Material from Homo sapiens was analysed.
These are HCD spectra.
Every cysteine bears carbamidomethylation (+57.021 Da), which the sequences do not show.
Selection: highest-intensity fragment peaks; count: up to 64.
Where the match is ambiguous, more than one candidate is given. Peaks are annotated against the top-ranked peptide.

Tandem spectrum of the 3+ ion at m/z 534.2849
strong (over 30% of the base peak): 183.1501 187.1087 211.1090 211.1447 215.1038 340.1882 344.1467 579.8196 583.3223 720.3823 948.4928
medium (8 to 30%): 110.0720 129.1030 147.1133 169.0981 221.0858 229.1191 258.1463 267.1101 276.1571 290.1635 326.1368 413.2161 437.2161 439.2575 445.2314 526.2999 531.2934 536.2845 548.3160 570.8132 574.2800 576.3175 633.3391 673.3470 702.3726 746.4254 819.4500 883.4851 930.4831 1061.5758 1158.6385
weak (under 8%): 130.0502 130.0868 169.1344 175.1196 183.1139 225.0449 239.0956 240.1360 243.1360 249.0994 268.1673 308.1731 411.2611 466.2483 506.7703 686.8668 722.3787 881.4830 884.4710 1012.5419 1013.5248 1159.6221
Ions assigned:
y1: 147.1133
y2: 276.1571
y3: 413.2161
y4: 526.2999
y5: 583.3223
y6: 720.3823
y7: 819.4500
y8: 948.4928
y9: 1061.5758
y9^2+: 531.2934
y10: 1158.6385
y10^2+: 579.8196
y12^2+: 686.8668
b1: 130.0502
b2: 229.1191
b3: 344.1467
y1-H2O: 129.1030
y1-NH3: 130.0868
y2-H2O: 258.1463
y6-H2O: 702.3726
y8-H2O: 930.4831
y10-H2O^2+: 570.8132
b2-H2O: 211.1090
b3-H2O: 326.1368
int(PL-CO): 183.1501
int(VD-CO): 187.1087
int(PL): 211.1447
int(VD): 215.1038
int(LE): 243.1360
int(HE-H2O): 249.0994
int(HE): 267.1101
int(HGL): 308.1731
int(PLE): 340.1882
int(GLHE): 437.2161
int(VPLE): 439.2575
int(HGLH): 445.2314
int(PLEVH): 576.3175
int(PLEVHG): 633.3391
imm(H): 110.0720
Candidate: [+42.0106]-SVDVPLEVHGLHEK [99%]
Modifications: acetylation on the N-terminus
Chemical formula: C71H113N19O23
Monoisotopic mass: 1599.8257 Da
Error: +4.5 ppm
Intensity explained: 85%
Bonds covered: 13 of 13
From protein: FERM domain-containing protein 1 (FRMD1, Q8N878)
Protein's organism: Homo sapiens
Residues whose order the peaks leave open: none